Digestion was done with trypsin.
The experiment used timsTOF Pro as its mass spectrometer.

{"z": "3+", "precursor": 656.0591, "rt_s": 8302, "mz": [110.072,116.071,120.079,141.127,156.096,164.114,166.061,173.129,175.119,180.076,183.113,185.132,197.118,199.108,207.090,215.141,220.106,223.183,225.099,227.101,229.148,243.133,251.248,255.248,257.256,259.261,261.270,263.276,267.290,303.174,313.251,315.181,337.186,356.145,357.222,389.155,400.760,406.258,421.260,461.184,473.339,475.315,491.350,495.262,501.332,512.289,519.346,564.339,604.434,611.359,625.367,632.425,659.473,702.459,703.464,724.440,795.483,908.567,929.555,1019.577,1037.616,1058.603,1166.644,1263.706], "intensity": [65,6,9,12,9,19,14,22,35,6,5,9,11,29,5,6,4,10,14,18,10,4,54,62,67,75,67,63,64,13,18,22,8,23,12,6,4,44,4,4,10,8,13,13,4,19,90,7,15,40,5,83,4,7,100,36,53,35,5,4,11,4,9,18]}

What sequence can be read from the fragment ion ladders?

Precursor (3+) at m/z 656.0591: neutral mass 1965.155 Da.

y series, read from the C-terminus, starting from water plus a proton (19.018):
y1 175.119: +156.101 = R
y(n) 512.289: +337.170 = residues left unassigned
y(n) 611.359: +99.070 = V
y(n) 724.440: +113.081 = L/I
y(n) 795.483: +71.043 = A
y(n) 908.567: +113.084 = L/I
y(n) 1037.616: +129.049 = E
y(n) 1166.644: +129.028 = E
y(n) 1263.706: +97.062 = P
Remaining mass between the last y ion and MH+: 702.46 = residues left unassigned

The b ions, taken from the N-terminus, build up from a proton (1.007):
b1 406.258: +405.251 = T with the terminal +304.21
b2 519.346: +113.088 = L/I
b3 632.425: +113.079 = L/I
b4 703.464: +71.039 = A
b6 929.555: +226.091 = a gap that fits E + P (order open)
b7 1058.603: +129.048 = E

Reading, N- to C-terminus: (tmtpro)-TLLAPEELALV{337.170}R (unresolved stretches are given as masses). L stands for leucine or isoleucine, which have the same mass.

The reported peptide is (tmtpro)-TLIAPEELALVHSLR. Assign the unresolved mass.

- HSL: calculated 337.175, observed 337.170
Calculated mass 1965.158 Da; observed 1965.155 Da.

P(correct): 99%
Peak identities: 703.46 (b4), 519.35 (b2), 632.43 (b3), 110.07 (imm. H), 795.48 (y7), 406.26 (b1), 611.36 (y5), 724.44 (y6), 908.57 (y8), 175.12 (y1), 199.11 (internal-PE-CO), 356.15 (internal-PEE), 512.29 (y4), 1263.71 (y11), 227.10 (internal-PE), 604.43 (a3), 225.10 (internal-HS), 491.35 (a2), 495.26 (y4-NH3), 357.22 (y3-H2O), 1037.62 (y9), 1166.64 (y10), 929.56 (b6), 243.13 (internal-EL), 1058.60 (b7), 501.33 (b2-H2O)